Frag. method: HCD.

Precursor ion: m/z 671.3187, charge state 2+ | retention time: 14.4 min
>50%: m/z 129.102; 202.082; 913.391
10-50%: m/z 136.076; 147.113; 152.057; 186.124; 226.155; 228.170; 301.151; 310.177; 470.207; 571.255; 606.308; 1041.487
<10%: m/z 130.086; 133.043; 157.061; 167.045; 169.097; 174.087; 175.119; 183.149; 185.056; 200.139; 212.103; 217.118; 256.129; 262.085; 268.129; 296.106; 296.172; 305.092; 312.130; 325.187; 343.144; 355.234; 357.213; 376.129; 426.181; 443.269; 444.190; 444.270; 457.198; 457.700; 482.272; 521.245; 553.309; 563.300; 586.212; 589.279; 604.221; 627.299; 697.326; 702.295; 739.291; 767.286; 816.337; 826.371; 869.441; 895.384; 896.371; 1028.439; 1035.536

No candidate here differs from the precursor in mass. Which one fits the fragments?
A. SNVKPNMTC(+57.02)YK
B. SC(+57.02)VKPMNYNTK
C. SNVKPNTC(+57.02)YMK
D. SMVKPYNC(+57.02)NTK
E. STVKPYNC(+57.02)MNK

Candidate A. A count of matched b and y ions gives 12 for A, 1 for B, 9 for C, 1 for D and 1 for E.

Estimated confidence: 0.99
Ion assignments:
* 202.082 = b2
* 913.391 = y7
* 129.102 = y1-H2O
* 226.155 = internal KP
* 470.207 = y3
* 136.076 = imm(Y)
* 1041.487 = y8
* 571.255 = y4
* 310.177 = y2
* 228.170 = internal VK
* 147.113 = y1
* 301.151 = b3
* 343.144 = internal PNM
* 604.221 = internal PNMTC(+57.02)
* 702.295 = y5
* 212.103 = internal PN
* 895.384 = y7-H2O
* 816.337 = y6
* 767.286 = internal PNMTC(+57.02)Y
* 185.056 = b2-NH3
* 444.190 = internal PNMT
* 521.245 = y8++
* 130.086 = y1-NH3
* 896.371 = y7-NH3
* 133.043 = imm(C(cam))
* 262.085 = internal TC(+57.02)
* 174.087 = a2
* 457.700 = y7++ iso1
* 457.198 = y7++